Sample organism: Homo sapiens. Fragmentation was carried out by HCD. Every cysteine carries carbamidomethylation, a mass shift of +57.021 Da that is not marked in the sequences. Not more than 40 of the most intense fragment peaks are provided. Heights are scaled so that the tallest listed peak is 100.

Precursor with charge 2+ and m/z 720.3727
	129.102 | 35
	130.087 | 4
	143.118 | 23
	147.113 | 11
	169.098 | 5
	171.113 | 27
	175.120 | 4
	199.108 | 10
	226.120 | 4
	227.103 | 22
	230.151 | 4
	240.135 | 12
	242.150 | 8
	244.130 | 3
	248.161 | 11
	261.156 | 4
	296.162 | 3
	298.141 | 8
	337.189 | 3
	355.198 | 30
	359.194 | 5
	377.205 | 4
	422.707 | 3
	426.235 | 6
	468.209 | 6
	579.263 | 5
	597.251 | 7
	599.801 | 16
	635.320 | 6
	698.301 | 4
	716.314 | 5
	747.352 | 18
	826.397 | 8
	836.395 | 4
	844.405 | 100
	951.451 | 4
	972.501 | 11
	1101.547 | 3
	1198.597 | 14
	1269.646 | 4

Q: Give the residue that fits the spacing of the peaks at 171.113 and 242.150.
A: The gap is 71.037, which matches alanine (A), residue mass 71.037.

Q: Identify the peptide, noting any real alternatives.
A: AVAPEKPPASDETK
Probability correct: 0.99
Competing matches: n/a

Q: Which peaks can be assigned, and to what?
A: y1-H2O+ 129.102; y1-NH3+ 130.087; a2+ 143.118; y1+ 147.113; internal-AP 169.098; b2+ 171.113; internal-PE-CO 199.108; internal-PE 227.103; y2-H2O+ 230.151; b3+ 242.150; y2+ 248.161; internal-APE 298.141; internal-PEK-H2O 337.189; internal-PEK 355.198; y3-H2O+ 359.194; y3+ 377.205; y8++ 422.707; internal-APEK 426.235; internal-PPASD 468.209; y5+ 579.263; internal-PPASDE 597.251; y11++ 599.801; y12++ 635.320; y7+ 747.352; y8-H2O+ 826.397; y8+ 844.405; y9+ 972.501; y10+ 1101.547; y11+ 1198.597

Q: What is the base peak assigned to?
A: The signal at m/z 844.405 is annotated y8+: the last 8 residues (PPASDETK), charge 1+.

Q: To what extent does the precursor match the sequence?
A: Theoretical m/z 720.3725; mass error +0.3 ppm.

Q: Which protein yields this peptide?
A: Myristoylated alanine-rich C-kinase substrate (MARCKS, P29966), residues 243 to 256.

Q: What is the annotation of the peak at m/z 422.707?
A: The ion y8++ gives the peak at m/z 422.707; it corresponds to the last 8 residues (PPASDETK), charge 2+.